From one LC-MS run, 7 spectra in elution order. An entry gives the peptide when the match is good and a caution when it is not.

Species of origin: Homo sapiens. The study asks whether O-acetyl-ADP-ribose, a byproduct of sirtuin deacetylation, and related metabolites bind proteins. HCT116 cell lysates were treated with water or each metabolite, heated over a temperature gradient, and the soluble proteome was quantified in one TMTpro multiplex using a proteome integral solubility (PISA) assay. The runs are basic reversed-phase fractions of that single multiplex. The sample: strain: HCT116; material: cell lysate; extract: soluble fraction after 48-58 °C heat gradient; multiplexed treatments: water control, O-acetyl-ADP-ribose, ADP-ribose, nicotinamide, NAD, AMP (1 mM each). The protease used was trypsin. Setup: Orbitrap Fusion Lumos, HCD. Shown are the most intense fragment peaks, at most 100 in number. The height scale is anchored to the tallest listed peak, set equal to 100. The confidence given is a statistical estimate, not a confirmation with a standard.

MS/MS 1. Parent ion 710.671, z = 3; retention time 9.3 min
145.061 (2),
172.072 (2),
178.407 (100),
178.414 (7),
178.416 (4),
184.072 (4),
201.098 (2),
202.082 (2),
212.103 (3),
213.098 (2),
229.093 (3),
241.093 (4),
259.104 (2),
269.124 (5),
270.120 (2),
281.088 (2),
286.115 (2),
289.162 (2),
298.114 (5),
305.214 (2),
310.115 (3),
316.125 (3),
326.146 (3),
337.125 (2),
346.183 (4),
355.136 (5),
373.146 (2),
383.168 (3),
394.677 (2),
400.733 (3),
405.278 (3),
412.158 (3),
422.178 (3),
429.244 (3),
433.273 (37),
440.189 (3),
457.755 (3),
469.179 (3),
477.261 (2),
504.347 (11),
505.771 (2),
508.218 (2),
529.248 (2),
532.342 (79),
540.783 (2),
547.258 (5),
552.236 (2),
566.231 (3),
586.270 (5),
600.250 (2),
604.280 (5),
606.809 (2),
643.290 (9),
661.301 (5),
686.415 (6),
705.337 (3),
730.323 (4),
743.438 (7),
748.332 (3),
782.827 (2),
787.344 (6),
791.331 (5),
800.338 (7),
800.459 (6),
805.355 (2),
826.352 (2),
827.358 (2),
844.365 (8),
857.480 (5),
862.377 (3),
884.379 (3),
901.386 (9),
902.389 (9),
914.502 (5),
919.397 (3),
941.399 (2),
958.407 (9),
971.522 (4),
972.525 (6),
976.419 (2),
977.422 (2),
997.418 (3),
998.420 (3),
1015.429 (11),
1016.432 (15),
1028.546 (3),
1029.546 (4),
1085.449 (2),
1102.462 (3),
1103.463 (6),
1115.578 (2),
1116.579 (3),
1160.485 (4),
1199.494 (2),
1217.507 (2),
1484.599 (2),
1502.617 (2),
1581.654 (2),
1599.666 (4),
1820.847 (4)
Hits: unknown

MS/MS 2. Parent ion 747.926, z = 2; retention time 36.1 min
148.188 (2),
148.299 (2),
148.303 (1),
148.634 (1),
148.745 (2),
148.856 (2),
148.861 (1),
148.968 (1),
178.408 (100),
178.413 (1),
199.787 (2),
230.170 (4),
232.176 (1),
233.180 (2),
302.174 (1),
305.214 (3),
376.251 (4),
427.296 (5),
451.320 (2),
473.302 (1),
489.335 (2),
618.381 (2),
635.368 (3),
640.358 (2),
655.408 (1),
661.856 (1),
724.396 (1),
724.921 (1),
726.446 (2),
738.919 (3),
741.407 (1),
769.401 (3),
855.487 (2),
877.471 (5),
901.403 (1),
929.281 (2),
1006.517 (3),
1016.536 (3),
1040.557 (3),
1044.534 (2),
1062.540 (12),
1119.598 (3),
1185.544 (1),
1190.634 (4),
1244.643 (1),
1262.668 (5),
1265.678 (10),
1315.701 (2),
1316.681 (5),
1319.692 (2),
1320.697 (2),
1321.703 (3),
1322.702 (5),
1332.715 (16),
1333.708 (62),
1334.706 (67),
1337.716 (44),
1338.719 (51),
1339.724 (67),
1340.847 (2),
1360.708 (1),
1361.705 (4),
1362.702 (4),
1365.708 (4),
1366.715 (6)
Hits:
* [+304.2071]-ALEEAGFK[+304.2071] and a sodium ion in place of a proton (+21.982 Da), position not fixed by the fragments (about even)
Peak identities: tag ion at 305.21, b1 at 376.25, y1 at 451.32, b2 at 489.34, b3 at 618.38, y3 at 655.41, y4 at 726.45, p-H2O++ at 738.92, a4 at 741.41, b4 at 769.40, y5 at 877.47, y6 at 1006.52, a7 at 1016.54, b7 at 1044.53, y7 at 1119.60

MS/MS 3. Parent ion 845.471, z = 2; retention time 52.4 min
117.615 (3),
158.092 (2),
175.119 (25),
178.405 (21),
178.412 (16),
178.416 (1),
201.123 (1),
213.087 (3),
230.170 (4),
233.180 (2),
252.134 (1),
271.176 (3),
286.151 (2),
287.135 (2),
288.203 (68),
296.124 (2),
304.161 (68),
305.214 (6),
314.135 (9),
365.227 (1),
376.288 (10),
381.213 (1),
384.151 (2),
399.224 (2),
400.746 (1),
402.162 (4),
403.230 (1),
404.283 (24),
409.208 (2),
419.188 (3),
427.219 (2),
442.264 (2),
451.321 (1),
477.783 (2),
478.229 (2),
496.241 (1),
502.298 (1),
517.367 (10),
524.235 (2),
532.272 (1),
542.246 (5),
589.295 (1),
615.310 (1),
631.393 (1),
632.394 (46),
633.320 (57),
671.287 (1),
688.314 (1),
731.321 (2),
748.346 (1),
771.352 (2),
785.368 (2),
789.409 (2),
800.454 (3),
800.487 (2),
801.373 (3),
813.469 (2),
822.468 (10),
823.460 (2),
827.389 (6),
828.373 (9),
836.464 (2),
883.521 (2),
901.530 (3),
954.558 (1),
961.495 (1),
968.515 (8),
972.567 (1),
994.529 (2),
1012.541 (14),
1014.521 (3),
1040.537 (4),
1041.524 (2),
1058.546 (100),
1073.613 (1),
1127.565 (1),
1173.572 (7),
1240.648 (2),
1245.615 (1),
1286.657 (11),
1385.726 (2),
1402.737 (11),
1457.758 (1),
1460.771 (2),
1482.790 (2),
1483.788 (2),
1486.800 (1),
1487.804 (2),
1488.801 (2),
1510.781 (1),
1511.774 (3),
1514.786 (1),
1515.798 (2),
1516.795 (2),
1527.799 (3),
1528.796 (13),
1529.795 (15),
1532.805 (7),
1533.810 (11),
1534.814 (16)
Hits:
* [+304.2071]-VIDPATATS[+27.9949]VDLR (highly likely)
Peak identities: y1-NH3 at 158.09, y1 at 175.12, internal DP at 213.09, y2-NH3 at 271.18, y2 at 288.20, tag ion at 305.21, a1 at 376.29, y3 at 403.23, b1 at 404.28, y4 at 502.30, b2 at 517.37, b3 at 632.39, y7 at 789.41, b5 at 800.49, p-H2O++ at 836.46, b6-H2O at 883.52, b6 at 901.53, b7-H2O at 954.56, y9 at 961.50, b7 at 972.57, y10-H2O at 1040.54, y10-NH3 at 1041.52, y10 at 1058.55, b8 at 1073.61, y11 at 1173.57, y12 at 1286.66, b11 at 1402.74

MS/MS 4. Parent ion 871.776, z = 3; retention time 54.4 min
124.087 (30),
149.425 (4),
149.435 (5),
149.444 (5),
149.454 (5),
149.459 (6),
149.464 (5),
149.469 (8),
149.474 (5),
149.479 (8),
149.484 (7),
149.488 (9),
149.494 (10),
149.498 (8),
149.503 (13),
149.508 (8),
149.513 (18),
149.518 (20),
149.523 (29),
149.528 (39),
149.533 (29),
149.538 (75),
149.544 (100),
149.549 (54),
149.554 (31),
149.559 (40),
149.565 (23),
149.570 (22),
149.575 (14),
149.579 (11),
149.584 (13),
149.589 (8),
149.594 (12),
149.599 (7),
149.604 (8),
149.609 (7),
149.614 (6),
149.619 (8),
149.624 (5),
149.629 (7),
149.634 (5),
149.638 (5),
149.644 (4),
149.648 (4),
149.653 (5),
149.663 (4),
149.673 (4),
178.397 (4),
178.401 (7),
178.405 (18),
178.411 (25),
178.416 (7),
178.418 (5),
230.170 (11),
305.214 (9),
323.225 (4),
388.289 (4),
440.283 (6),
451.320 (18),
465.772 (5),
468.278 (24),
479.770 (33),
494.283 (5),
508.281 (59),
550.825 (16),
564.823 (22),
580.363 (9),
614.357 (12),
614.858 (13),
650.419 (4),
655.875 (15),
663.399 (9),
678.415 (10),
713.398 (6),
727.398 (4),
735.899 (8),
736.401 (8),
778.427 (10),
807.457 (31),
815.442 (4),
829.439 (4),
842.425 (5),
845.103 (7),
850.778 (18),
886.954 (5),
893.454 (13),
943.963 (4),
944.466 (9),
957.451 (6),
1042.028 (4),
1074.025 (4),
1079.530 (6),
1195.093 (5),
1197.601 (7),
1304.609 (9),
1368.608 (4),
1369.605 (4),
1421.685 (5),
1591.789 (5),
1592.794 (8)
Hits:
* [+304.2071]-YPIEHGIIT[+27.9949]NWDDM[+15.9949]EK[+304.2071] (about even)
Peak identities: tag ion at 305.21, a1 at 440.28, y1 at 451.32, b1 at 468.28, y2 at 580.36, b8++ at 614.36, b8++ iso1 at 614.86, a3 at 650.42, y3-CH4SO at 663.40, b3 at 678.42, y3 at 727.40, b10++ at 735.90, b10++ iso1 at 736.40, y4-CH4SO at 778.43, b4 at 807.46, y4 at 842.43, y5-CH4SO at 893.45, b13++ at 943.96, b13++ iso1 at 944.47, y5 at 957.45, y6-CH4SO at 1079.53, y8-H2O at 1368.61, y8-H2O iso1 at 1369.61

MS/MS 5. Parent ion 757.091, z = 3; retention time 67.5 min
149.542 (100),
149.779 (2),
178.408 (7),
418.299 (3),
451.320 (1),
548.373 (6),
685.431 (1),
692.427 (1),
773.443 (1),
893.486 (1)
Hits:
* [+304.2071]-LPFC[+57.0215]AM[+15.9949]GVSSVIHPK[+304.2071] via the M+2 peak (highly likely)
Peak identities: b1 at 418.30, y1 at 451.32, y2 at 548.37, y3 at 685.43, b5 at 893.49

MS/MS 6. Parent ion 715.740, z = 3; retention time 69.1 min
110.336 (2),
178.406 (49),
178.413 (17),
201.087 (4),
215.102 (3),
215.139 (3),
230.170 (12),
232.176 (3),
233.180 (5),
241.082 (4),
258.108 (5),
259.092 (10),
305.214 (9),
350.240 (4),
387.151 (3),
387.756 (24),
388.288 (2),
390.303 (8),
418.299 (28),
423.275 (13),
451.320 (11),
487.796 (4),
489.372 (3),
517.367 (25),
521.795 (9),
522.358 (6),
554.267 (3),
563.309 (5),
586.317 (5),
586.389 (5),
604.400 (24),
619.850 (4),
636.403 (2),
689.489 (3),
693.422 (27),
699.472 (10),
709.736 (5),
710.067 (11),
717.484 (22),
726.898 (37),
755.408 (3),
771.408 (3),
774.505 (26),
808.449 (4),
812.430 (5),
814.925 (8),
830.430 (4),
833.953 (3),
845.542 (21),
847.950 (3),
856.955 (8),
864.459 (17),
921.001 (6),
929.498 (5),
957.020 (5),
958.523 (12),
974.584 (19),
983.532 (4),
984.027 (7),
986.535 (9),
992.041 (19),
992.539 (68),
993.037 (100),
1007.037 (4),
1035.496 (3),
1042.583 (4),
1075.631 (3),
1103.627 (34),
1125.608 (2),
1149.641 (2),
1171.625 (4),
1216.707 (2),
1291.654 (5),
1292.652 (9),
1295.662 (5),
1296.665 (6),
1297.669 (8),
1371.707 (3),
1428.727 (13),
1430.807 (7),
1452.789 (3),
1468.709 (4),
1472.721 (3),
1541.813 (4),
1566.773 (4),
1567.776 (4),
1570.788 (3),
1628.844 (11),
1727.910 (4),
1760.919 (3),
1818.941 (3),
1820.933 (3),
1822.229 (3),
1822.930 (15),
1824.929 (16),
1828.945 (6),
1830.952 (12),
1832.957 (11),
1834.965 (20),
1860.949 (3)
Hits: not identified

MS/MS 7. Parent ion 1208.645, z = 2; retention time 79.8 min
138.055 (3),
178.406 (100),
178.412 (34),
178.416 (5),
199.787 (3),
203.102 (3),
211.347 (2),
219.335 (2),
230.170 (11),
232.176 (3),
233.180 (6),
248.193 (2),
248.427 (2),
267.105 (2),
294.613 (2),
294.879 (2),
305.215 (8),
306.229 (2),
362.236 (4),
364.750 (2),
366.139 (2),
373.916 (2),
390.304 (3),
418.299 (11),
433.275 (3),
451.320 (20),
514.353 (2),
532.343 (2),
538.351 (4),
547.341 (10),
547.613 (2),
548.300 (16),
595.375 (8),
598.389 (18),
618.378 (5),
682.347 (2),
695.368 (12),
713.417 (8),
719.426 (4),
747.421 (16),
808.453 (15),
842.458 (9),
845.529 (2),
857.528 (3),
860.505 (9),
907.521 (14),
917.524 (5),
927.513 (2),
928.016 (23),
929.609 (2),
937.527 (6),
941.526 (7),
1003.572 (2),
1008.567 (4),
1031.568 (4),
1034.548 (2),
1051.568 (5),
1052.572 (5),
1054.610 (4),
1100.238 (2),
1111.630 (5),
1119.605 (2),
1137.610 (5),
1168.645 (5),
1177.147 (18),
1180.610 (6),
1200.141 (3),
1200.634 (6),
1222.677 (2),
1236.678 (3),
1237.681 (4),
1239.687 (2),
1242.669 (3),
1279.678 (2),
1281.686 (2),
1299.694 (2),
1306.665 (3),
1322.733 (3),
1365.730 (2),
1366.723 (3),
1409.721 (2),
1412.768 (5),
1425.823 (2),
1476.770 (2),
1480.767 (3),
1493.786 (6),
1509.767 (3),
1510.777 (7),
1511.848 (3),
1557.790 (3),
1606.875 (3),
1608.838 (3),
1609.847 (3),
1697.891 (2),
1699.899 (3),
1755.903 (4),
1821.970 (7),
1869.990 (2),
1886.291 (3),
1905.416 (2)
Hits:
* [+304.2071]-GADFLVTEVENGGS[+27.9949]LGSK[+304.2071] (more likely than not)
Peak identities: tag ion at 305.22, b1 at 362.24, b2 at 433.28, y1 at 451.32, y2 at 538.35, b3 at 548.30, y3 at 595.38, b4 at 695.37, b5 at 808.45, b6 at 907.52, y7 at 937.53, b7 at 1008.57, y8-NH3 at 1034.55, y8 at 1051.57, y8 iso1 at 1052.57, b8-H2O at 1119.61, b8 at 1137.61, y9 at 1180.61, p-NH3++ at 1200.14, p-NH3++ iso1 at 1200.63, b9 at 1236.68, b9 iso1 at 1237.68, y10 at 1279.68, b10 at 1365.73, b10 iso1 at 1366.72, y12 at 1509.77, y13 at 1608.84, y13 iso1 at 1609.85